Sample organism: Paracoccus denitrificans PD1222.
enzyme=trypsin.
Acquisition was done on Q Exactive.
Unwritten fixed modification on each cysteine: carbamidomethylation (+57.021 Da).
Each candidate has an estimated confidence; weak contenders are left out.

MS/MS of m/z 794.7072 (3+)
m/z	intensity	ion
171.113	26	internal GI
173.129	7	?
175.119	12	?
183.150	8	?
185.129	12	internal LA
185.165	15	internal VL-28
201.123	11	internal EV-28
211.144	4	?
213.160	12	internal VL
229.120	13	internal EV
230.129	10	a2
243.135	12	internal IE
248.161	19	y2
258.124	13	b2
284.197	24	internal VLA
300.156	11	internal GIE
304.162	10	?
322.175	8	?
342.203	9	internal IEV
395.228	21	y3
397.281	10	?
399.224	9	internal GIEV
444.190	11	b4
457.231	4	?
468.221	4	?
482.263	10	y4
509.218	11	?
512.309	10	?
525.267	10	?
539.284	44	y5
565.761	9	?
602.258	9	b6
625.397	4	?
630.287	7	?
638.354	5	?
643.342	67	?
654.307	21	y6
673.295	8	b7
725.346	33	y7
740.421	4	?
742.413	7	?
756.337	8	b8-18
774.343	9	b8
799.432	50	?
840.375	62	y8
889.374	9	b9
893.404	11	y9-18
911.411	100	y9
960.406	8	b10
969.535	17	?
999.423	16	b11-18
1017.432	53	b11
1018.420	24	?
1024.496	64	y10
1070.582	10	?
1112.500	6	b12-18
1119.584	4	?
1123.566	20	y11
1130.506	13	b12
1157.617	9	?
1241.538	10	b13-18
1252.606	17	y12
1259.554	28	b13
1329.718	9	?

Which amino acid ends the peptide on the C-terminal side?
It is lysine (K).

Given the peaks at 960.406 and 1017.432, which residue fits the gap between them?
Observed difference: 57.026. Matching residue: glycine (G). Residue mass: 57.021.

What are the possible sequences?
WAADTGATDAGIEVLADADGSFTK - 0.98